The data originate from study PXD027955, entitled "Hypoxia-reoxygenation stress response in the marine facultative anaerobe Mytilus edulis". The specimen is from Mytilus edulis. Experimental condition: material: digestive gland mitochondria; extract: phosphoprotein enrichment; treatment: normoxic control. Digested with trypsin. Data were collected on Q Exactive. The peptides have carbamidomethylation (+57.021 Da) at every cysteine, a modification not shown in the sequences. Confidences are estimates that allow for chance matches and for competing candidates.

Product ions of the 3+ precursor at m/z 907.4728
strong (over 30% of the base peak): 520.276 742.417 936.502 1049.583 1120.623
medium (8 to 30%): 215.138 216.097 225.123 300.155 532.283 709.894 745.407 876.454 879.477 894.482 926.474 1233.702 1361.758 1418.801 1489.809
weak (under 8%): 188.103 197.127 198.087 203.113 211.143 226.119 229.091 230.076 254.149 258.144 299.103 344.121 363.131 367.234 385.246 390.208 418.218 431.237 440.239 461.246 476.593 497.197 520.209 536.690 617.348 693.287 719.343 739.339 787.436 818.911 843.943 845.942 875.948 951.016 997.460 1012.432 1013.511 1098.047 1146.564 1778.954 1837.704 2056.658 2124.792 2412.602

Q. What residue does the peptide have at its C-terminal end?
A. Arginine, R.

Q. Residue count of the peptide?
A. Residue count: 28.

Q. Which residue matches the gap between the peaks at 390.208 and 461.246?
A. The peaks are 71.038 apart, matching alanine (A) with residue mass 71.037.

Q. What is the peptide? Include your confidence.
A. ELGLNNDITNM[+15.9949]AGGAIALGHPLAASGAR
Certainty: 0.90
Competing matches: -

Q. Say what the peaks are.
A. y8 = 742.417, y10 = 936.502, y12 = 1120.623, y11 = 1049.583, y13 = 1233.702, y20++ = 926.474, y17 = 1489.809, a2 = 215.138, y9 = 879.477, y16++ = 709.894, y6 = 532.283, b3 = 300.155, y17++ = 745.407, y20-CH4SO++ = 894.482, b2-H2O = 225.123, internal-TN = 216.097, y15 = 1361.758, internal-TN-H2O = 198.087, internal-NND = 344.121, y19++ = 875.948, y4 = 390.208, y13++ = 617.348, internal-TN-CO = 188.103, internal-NN = 229.091, y5 = 461.246, y9++ = 440.239, internal-ND = 230.076, y9-H2O++ = 431.237, internal-TNM[+15.9949] = 363.131, internal-PL = 211.143

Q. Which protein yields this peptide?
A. ACAA2 (MEDL_11755, A0A8S3QVF9), residues 350 to 377; the same sequence is also encoded elsewhere (other genes: 1).